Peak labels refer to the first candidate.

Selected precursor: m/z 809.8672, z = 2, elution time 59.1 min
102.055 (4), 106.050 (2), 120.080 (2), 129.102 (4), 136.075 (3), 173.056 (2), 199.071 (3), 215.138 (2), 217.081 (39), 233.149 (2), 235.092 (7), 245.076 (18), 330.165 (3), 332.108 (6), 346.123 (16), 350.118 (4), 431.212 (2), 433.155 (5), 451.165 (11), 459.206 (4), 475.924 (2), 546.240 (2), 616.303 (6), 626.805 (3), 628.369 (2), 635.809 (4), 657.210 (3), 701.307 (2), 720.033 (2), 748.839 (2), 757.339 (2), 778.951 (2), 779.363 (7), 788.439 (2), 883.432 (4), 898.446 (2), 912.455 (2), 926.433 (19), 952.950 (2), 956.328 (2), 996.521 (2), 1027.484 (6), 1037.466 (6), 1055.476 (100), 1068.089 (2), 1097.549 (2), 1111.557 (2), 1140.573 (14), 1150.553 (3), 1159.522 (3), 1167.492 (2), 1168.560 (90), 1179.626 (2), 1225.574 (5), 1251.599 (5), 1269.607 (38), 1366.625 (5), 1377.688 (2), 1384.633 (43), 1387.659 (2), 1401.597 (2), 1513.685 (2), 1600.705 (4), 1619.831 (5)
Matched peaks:
ion	m/z
immonium E	102.055
y1+	106.050
immonium F	120.080
immonium Y	136.075
b2+	173.056
int(IT)	215.138
y2-H2O+	217.081
y2+	235.092
int(DE)	245.076
int(ITD)	330.165
y3-H2O+	332.108
int(TDE)	346.123
y3+	350.118
y4-H2O+	433.155
y4+	451.165
int(EITD)	459.206
y5-H2O+	546.240
b6+	616.303
b13++	757.339
b7+	779.363
b8+	926.433
a9+	1027.484
b9-H2O+	1037.466
b9+	1055.476
b10-H2O+	1150.553
y9+	1159.522
b10+	1168.560
b11-H2O+	1251.599
b11+	1269.607
b12-H2O+	1366.625
b12+	1384.633
b13+	1513.685
Call: GDSSIRYFEITDES
Estimated confidence: 0.99
Close rivals: none in contention
Modifications: none
Formula: C69H103N17O28
Precursor mass error: +2.5 ppm
Share of listed intensity explained: 83%
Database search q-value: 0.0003
From protein: Coronin (CORO1C, A0AAA9SY31)
Position in protein: 325-338
Species: Bos taurus
Observed mass: 1617.720 Da

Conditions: Sample: Bos taurus. No protease was used to prepare these peptides.